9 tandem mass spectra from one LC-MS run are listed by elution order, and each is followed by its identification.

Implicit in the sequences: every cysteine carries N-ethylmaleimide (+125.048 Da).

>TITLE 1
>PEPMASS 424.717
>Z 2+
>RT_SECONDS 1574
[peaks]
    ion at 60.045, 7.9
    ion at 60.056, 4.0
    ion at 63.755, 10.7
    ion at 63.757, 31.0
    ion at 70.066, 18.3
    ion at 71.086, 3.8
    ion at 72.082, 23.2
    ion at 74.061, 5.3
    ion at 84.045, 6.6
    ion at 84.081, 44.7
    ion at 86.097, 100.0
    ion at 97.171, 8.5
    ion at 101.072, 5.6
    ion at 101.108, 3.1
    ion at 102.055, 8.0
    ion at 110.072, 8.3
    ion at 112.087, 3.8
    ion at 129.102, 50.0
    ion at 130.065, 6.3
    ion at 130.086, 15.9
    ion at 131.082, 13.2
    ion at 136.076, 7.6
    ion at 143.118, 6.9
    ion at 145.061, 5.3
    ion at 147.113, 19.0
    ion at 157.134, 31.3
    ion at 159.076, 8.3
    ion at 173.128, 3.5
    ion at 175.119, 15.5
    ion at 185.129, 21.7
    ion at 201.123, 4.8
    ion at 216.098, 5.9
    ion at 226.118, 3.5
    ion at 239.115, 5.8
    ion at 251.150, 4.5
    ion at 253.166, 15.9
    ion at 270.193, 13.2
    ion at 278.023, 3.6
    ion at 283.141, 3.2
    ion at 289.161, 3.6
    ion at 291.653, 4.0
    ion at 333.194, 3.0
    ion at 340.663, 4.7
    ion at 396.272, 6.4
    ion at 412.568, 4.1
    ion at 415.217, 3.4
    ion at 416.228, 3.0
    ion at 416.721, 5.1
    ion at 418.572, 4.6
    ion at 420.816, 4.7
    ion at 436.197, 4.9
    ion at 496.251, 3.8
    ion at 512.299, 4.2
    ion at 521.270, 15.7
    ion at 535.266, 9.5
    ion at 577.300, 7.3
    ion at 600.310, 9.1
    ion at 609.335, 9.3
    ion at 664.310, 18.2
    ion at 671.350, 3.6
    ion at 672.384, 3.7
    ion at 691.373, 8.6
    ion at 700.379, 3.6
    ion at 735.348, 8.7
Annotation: imm. L/I = 86.097, a2 = 157.134, imm. V = 72.082, b2 = 185.129, y5 = 664.310, y1 = 175.119, y4 = 535.266, y5-CH4SO = 600.310, y6 = 735.348, imm. E = 102.055, imm. E-H2O = 84.045, y3 = 436.197, imm. R-NH3 = 112.087, y2 = 289.161, y6-CH4SO = 671.350
Proposed peptide: LAEVM[Oxidation]NR, probability 99%
Protein: Rho-associated protein kinase (Rok, Q9U779)
Residues: 1019-1025

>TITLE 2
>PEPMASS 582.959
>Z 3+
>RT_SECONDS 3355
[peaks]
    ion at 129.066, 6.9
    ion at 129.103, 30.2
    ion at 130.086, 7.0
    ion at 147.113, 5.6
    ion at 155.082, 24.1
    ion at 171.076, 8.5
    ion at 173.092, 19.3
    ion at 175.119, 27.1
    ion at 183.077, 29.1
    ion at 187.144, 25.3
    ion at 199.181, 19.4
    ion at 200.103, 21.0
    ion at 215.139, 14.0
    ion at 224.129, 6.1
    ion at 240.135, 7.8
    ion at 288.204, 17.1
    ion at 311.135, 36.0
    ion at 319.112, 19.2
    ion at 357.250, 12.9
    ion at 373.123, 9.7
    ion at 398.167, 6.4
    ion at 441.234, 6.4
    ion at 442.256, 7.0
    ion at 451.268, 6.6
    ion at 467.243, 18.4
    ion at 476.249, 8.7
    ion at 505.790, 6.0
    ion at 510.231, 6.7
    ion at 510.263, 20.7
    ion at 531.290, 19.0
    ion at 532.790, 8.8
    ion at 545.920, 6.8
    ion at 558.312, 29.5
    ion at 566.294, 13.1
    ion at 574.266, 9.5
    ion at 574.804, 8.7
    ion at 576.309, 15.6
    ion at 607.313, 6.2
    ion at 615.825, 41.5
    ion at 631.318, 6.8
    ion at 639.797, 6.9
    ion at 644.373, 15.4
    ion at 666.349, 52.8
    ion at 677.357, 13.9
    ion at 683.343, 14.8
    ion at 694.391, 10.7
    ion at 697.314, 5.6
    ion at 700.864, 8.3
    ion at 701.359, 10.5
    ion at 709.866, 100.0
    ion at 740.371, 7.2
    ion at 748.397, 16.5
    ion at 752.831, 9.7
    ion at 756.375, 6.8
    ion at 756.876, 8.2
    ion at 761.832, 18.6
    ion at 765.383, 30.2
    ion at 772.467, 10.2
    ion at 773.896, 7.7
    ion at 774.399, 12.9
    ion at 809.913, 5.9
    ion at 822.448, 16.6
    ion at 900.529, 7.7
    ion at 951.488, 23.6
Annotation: y12 2+ = 709.866, y11 2+ = 666.349, y10 2+ = 615.825, b3-H2O = 311.135, y13-NH3 2+ = 765.383, y9 2+ = 558.312, b2-H2O = 183.077, y1 = 175.119, internal-AQ = 200.103, a2 = 173.092, y4 = 531.290, y2 = 288.204, y5 = 644.373, y13 2+ isotope = 774.399, y12-NH3 2+ = 701.359, y6 = 772.467, y12-H2O 2+ = 700.864, y7 = 900.529, y13 2+ = 773.896, y7-NH3 2+ = 442.256, b4-H2O = 398.167, y10-NH3 2+ = 607.313, y8-H2O 2+ = 505.790
Proposed peptide: EAQSTDSQQKINELR, probability 99%
Protein: Golgin-245 (Golgin245, Q9W1R3)
Residues: 573-587

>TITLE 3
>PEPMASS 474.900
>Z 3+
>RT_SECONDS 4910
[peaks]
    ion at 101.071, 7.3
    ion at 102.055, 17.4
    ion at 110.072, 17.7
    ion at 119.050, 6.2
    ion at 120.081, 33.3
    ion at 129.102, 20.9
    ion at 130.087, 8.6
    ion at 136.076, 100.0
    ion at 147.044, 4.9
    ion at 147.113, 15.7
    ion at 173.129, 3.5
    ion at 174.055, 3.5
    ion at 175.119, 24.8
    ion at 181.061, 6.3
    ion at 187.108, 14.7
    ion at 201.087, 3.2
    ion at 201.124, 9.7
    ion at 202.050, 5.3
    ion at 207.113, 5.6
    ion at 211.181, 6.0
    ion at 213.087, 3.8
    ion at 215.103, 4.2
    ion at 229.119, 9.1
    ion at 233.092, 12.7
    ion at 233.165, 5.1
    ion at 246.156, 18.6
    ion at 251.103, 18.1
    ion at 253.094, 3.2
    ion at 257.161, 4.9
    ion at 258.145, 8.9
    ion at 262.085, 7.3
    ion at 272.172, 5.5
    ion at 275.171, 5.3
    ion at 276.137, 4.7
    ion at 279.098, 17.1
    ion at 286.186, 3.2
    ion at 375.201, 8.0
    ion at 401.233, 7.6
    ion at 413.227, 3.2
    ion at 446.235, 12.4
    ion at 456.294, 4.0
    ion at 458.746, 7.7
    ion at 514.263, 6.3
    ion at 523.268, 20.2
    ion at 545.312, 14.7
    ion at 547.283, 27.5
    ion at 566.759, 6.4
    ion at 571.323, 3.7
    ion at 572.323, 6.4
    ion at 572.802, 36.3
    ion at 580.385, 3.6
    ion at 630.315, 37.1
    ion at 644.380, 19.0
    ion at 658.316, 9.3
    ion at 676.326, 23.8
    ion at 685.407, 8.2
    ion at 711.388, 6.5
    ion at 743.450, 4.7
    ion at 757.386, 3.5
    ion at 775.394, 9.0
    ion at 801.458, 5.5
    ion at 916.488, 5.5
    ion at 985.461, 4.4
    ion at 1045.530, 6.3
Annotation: imm. Y = 136.076, y11 2+ = 630.315, y10 2+ = 572.802, y1-H2O = 129.102, y9 2+ = 523.268, a2 = 251.103, imm. E = 102.055, b2 = 279.098, y1 = 147.113, internal-DV-CO = 187.108, internal-VE-CO = 201.124, internal-VE = 229.119, y2-NH3 = 258.145, y1-NH3 = 130.087, y8 2+ = 458.746, y7 2+ = 401.233, imm. Q = 101.071, y9 = 1045.530, y9-H2O 2+ = 514.263, y7 = 801.458, y8 = 916.488, y2 = 275.171, y2-H2O = 257.161, internal-DV = 215.103, internal-AE = 201.087
Proposed peptide: YDVEDGLRAEQK, probability 99%
Probable co-eluting peptide: M[Oxidation]KVGIVVETAEAR (3+), giving y1 = 175.119, y2 = 246.156, b2 = 276.137, y3 = 375.201, y4 = 446.235, b5 = 545.312, y5 = 547.283, b6 = 644.380, y6 = 676.326, b7 = 743.450, y7 = 775.394

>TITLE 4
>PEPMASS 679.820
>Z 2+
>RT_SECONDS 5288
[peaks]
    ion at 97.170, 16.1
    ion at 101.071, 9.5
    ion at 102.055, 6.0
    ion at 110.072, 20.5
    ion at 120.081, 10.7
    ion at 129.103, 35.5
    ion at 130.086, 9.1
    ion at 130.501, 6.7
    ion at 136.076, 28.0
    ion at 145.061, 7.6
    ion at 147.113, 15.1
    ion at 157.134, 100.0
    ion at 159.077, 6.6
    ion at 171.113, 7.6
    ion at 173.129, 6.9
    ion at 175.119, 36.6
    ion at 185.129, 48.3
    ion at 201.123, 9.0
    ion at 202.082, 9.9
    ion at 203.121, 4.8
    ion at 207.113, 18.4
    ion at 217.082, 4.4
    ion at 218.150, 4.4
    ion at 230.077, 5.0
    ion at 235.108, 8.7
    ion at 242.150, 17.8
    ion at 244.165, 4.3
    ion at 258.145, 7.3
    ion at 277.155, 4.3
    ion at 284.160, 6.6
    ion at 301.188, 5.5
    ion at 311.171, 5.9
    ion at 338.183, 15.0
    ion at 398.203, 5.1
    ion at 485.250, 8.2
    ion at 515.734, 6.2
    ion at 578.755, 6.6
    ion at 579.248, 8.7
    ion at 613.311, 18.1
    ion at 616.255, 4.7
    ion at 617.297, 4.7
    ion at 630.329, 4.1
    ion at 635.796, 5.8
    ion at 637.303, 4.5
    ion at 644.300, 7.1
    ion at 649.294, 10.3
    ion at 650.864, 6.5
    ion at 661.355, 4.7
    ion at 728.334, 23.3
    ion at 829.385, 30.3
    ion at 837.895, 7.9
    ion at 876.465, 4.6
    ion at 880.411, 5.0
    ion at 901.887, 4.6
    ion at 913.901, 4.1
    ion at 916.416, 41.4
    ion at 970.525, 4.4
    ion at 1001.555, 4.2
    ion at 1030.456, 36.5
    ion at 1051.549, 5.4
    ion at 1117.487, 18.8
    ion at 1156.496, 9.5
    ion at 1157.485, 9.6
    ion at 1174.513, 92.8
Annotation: a2 = 157.134, y10 = 1174.513, b2 = 185.129, y7 = 916.416, y1 = 175.119, y8 = 1030.456, y6 = 829.385, imm. Y = 136.076, y5 = 728.334, y9 = 1117.487, y4 = 613.311, b3 = 242.150, y2 = 338.183, imm. F = 120.081, internal-SN = 202.082, y10-NH3 = 1157.485, imm. Q = 101.071, y10-H2O = 1156.496, y10-NH3 2+ = 579.248, y3 = 485.250, internal-LG = 171.113, internal-GS = 145.061, internal-LGS = 258.145, y11 2+ = 644.300, y10-H2O 2+ = 578.755, y8 2+ = 515.734, b4-H2O = 311.171, internal-TD = 217.082
Proposed peptide: ALGSNSTDQFYR, probability 99%
Protein: Transcription-associated protein 1 (Nipped-A, Q8I8U7)
Residues: 915-926

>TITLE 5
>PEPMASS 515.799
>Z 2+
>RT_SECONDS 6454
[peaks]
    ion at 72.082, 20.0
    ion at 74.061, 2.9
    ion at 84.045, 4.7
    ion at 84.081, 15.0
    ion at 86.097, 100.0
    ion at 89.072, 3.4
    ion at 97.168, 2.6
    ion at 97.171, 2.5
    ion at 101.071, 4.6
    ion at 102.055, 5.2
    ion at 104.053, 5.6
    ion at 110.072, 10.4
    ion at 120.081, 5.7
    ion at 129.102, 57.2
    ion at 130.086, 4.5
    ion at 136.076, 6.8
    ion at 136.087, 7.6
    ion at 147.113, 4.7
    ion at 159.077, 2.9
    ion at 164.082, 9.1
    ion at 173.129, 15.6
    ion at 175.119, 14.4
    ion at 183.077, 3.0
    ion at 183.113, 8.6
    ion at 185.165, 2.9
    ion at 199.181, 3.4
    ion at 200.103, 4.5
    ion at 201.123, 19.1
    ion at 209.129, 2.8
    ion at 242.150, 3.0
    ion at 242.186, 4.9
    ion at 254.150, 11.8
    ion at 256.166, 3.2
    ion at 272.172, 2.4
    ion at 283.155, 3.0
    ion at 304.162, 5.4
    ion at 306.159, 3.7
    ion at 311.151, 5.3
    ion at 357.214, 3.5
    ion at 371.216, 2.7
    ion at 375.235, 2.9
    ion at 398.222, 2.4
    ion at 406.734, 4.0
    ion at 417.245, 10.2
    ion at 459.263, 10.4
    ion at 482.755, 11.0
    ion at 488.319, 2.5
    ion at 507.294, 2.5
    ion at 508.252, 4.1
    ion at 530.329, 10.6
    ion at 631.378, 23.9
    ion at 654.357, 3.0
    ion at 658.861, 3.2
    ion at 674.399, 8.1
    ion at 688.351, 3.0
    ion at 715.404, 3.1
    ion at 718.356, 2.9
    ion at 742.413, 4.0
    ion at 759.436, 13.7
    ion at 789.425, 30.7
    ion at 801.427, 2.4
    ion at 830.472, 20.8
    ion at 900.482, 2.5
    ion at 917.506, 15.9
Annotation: imm. L/I = 86.097, y5 = 631.378, y7 = 830.472, b2 = 201.123, y8 = 917.506, a2 = 173.129, y1 = 175.119, y6 = 759.436, b3-H2O = 254.150, y4 = 530.329, y3 = 417.245, b2-H2O = 183.113, y2 = 304.162, imm. E = 102.055, imm. E-H2O = 84.045, imm. Q = 101.071, internal-AQ = 200.103, y6-NH3 = 742.413, y7-H2O 2+ = 406.734, imm. T = 74.061, internal-SA = 159.077, y6-H2O 2+ = 371.216, y8-NH3 = 900.482
Proposed peptide: LSAQTILER, probability 99%

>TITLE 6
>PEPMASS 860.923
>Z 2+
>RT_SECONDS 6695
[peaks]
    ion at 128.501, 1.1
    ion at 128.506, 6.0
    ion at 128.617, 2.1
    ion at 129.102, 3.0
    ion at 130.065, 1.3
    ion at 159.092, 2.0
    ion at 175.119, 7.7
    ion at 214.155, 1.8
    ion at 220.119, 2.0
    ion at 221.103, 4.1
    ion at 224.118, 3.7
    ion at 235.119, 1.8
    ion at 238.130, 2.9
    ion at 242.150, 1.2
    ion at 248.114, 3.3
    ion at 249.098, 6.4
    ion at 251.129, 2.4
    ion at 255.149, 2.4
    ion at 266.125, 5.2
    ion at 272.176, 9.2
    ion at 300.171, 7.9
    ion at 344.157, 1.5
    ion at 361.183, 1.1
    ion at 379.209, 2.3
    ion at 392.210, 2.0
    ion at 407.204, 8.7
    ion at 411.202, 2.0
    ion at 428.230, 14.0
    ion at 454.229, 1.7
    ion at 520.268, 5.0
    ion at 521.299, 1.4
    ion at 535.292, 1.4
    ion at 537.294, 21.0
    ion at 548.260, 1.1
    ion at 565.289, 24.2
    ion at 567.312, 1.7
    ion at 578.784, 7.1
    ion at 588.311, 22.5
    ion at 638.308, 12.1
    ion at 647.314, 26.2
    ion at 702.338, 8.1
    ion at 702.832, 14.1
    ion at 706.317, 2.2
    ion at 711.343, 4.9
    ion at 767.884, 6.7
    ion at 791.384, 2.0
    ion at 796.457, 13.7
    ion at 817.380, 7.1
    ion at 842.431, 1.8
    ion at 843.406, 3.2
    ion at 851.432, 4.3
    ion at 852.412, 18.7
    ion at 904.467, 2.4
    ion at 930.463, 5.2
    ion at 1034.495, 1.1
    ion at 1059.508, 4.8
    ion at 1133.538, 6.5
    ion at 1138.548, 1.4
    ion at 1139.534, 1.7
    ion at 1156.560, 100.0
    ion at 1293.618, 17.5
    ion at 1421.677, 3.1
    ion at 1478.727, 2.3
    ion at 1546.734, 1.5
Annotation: y11 = 1156.560, y12 2+ = 647.314, b4 = 565.289, y6 = 588.311, a4 = 537.294, precursor-NH3 2+ = 852.412, y12 = 1293.618, y13-NH3 2+ = 702.832, b3 = 428.230, y12-H2O 2+ = 638.308, a2 = 272.176, y13-H2O 2+ = 702.338, b2 = 300.171, y1 = 175.119, y11 2+ = 578.784, y8 = 817.380, y14 2+ = 767.884, b9 = 1133.538, internal-QH = 266.125, y9 = 930.463, y13 2+ = 711.343, y10 = 1059.508, y13 = 1421.677, internal-QH-CO = 238.130, b7 = 904.467, internal-LQH = 379.209, imm. W = 159.092, b3-NH3 = 411.202, b6 = 791.384, internal-LQ-CO = 214.155, internal-HP = 235.119, y11-NH3 = 1139.534, internal-PEIN = 454.229, b14 = 1546.734, y3-NH3 = 344.157, y11-H2O = 1138.548, internal-LQ = 242.150, y3 = 361.183, b4-NH3 = 548.260
Proposed peptide: WLQHPEINDGGLGER, probability 99%
Protein: Vinculin (Vinc, O46037)
Residues: 395-409

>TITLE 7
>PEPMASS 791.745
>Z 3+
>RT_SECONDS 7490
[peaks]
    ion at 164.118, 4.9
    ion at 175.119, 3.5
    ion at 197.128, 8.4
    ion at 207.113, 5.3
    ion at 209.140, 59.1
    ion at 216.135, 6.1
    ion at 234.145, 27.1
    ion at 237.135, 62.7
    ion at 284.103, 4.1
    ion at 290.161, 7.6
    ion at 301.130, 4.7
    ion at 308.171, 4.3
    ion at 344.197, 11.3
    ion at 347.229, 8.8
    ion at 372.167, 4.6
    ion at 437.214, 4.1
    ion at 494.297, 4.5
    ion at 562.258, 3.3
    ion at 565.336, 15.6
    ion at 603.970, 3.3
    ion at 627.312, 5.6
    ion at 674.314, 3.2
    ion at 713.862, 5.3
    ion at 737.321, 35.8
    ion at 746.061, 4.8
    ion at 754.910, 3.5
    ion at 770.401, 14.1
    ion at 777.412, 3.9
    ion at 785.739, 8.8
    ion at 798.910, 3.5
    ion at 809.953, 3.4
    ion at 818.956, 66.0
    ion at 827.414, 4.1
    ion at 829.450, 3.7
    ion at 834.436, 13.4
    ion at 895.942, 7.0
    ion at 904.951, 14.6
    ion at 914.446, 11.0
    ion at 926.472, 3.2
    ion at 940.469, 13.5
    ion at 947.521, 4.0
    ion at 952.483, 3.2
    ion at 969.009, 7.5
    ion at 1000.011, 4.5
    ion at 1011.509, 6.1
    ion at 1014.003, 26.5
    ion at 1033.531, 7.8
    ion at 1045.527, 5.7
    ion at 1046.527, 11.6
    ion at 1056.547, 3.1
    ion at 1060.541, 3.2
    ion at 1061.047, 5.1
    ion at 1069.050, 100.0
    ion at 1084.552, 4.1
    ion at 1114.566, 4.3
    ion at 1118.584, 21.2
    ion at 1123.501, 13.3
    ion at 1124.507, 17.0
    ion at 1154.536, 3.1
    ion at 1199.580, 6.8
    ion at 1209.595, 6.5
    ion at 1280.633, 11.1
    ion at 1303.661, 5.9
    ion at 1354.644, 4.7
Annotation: y19 2+ = 1069.050, y14 2+ = 818.956, b2 = 237.135, a2 = 209.140, b7 = 737.321, y2 = 234.145, b18 2+ = 1014.003, y20 2+ = 1118.584, y5 = 565.336, b16 2+ = 904.951, b13 2+ = 770.401, b17 2+ = 940.469, y8 = 834.436, precursor-H2O 3+ = 785.739, y3 = 347.229, y18 2+ = 1033.531, b3-H2O = 290.161, y17 2+ = 969.009, b16-H2O 2+ = 895.942, y2-H2O = 216.135, b12 2+ = 713.862, y19-NH3 2+ isotope = 1061.047, y20 3+ = 746.061, y4 = 494.297, b3 = 308.171, b4 = 437.214, y9 = 947.521, y7 = 777.412, b14 2+ = 798.910, y13 2+ = 754.910, y14-H2O 2+ = 809.953, y19-NH3 2+ = 1060.541
Proposed peptide: HVAENADKRYELIGPDAFISK, probability 99%

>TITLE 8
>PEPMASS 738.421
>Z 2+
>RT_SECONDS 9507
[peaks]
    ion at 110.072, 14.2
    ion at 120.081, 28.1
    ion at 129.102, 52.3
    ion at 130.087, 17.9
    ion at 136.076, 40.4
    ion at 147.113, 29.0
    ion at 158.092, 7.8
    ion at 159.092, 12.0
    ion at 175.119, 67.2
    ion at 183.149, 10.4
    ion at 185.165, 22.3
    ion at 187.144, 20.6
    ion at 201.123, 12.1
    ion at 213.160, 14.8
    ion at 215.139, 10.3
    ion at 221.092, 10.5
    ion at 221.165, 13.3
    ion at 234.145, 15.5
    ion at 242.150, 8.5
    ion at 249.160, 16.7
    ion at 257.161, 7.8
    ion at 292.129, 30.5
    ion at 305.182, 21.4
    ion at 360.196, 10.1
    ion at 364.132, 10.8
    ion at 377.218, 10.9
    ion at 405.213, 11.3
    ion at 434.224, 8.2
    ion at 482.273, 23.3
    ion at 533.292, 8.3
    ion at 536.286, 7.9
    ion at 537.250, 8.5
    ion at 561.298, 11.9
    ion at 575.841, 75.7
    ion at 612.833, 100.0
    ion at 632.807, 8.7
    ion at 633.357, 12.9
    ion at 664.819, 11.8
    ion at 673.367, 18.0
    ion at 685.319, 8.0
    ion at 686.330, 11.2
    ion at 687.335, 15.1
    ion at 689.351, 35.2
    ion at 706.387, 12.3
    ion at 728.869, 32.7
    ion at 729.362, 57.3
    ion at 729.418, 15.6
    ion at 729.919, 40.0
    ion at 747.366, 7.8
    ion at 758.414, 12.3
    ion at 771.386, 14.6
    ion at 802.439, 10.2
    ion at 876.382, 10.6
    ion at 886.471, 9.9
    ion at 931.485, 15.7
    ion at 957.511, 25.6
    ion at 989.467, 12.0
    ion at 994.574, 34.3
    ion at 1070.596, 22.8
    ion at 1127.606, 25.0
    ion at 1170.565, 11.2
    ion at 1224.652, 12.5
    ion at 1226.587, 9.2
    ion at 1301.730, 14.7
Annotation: y9 2+ = 575.841, y1 = 175.119, imm. Y = 136.076, y8 = 994.574, imm. F = 120.081, b4 = 482.273, y11-NH3 2+ = 673.367, precursor-H2O 2+ = 729.418, b11 = 1301.730, y10 2+ = 633.357, a2 = 183.149, b9-H2O 2+ = 536.286, y1-NH3 = 158.092, y2-NH3 = 257.161
Proposed peptide: IPDRPFYISLVR, probability 90%
Protein: Microsomal triacylglycerol transfer protein (Mtp, Q9VIH3)
Residues: 101-112

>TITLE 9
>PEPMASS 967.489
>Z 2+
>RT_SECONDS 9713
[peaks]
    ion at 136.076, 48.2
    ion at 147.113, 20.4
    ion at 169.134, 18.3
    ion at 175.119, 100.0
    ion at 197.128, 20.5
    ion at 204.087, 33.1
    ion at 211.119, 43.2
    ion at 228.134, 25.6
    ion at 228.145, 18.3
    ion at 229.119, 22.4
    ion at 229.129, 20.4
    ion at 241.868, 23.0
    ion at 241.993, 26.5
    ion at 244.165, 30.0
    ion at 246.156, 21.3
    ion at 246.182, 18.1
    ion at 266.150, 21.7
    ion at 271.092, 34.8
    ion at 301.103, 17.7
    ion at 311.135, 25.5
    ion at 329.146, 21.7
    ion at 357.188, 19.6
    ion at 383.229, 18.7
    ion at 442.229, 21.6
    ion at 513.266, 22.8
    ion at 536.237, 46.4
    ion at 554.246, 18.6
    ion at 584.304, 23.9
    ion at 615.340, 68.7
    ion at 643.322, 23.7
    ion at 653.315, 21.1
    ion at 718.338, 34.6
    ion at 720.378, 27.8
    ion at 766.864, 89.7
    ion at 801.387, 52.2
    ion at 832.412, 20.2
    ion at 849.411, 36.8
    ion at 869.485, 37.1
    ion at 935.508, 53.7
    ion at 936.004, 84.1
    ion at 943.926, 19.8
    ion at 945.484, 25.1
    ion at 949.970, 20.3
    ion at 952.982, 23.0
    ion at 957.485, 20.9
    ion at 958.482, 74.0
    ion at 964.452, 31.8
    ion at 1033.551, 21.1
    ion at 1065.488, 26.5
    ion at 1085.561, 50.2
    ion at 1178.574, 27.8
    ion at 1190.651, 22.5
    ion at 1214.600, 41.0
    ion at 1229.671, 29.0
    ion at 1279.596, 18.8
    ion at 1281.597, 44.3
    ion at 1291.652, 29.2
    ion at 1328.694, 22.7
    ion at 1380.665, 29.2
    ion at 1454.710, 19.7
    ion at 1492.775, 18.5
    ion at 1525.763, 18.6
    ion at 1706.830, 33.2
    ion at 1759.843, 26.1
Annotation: y1 = 175.119, precursor-H2O 2+ = 958.482, y9 = 1085.561, imm. Y = 136.076, b2-NH3 = 211.119, y10 = 1214.600, y7 = 869.485, b7 = 849.411, y14 = 1706.830, b11 = 1291.652, b10 = 1178.574, b6 = 720.378, b9 = 1065.488, b15 = 1759.843, y5 = 643.322, y2 = 246.156, y2-NH3 = 229.129, b12 = 1454.710, b3 = 357.188, b13 = 1525.763, b2 = 228.145
Proposed peptide: ARESYIESELIYAYAR, probability 99%
Protein: Clathrin heavy chain (Chc, P29742)
Residues: 1165-1180

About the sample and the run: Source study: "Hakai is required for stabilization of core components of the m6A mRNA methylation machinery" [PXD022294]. The sample was sourced from Drosophila melanogaster. Conditions of this sample: strain: S2R+; material: cells; genotype: control knockdown (lacZ dsRNA). Digestion enzyme: trypsin. These are HCD spectra acquired on Q Exactive Plus.